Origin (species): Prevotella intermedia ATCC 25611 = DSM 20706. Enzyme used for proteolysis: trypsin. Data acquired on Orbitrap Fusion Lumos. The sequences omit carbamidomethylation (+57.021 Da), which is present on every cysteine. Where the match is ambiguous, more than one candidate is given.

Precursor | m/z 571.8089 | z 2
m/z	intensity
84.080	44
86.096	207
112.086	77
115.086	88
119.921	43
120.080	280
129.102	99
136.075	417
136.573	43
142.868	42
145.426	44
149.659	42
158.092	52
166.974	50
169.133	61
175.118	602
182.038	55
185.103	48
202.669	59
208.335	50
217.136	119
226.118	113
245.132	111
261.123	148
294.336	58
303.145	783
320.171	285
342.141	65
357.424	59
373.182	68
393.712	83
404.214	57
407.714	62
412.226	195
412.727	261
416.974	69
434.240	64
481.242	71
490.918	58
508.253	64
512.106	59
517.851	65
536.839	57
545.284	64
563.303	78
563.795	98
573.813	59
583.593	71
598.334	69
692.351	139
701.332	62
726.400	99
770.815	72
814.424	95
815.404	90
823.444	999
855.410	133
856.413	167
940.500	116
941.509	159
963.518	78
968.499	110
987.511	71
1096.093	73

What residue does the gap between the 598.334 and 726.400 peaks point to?
For a gap of 128.066, the match is glutamine (Q), with residue mass 128.059.

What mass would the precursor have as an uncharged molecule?
1141.603 Da, found by subtracting 1.00728 from the m/z and multiplying the difference by 2.

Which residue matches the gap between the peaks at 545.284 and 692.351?
The observed gap, 147.067, agrees with the residue mass of phenylalanine (F), 147.068.

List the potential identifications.
YRPQFYLR - 0.99

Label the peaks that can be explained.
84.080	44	none
86.096	207	L/I immonium
112.086	77	R-NH3 immonium
115.086	88	none
119.921	43	none
120.080	280	F immonium
129.102	99	none
136.075	417	Y immonium
136.573	43	none
142.868	42	none
145.426	44	none
149.659	42	none
158.092	52	y1-NH3+
166.974	50	none
169.133	61	none
175.118	602	y1+
182.038	55	none
185.103	48	none
202.669	59	none
208.335	50	none
217.136	119	none
226.118	113	PQ internal
245.132	111	none
261.123	148	none
294.336	58	none
303.145	783	b2-NH3+
320.171	285	b2+
342.141	65	none
357.424	59	none
373.182	68	none
393.712	83	none
404.214	57	none
407.714	62	none
412.226	195	y6++
412.727	261	none
416.974	69	none
434.240	64	y3-NH3+
481.242	71	none
490.918	58	none
508.253	64	none
512.106	59	none
517.851	65	none
536.839	57	none
545.284	64	b4+
563.303	78	none
563.795	98	none
573.813	59	none
583.593	71	none
598.334	69	y4+
692.351	139	b5+
701.332	62	none
726.400	99	y5+
770.815	72	none
814.424	95	none
815.404	90	none
823.444	999	y6+
855.410	133	b6+
856.413	167	none
940.500	116	a7+
941.509	159	none
963.518	78	none
968.499	110	b7+
987.511	71	none
1096.093	73	none

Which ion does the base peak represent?
The ion observed at m/z 823.444 is y6+. It represents the last 6 residues (PQFYLR), charge 1+.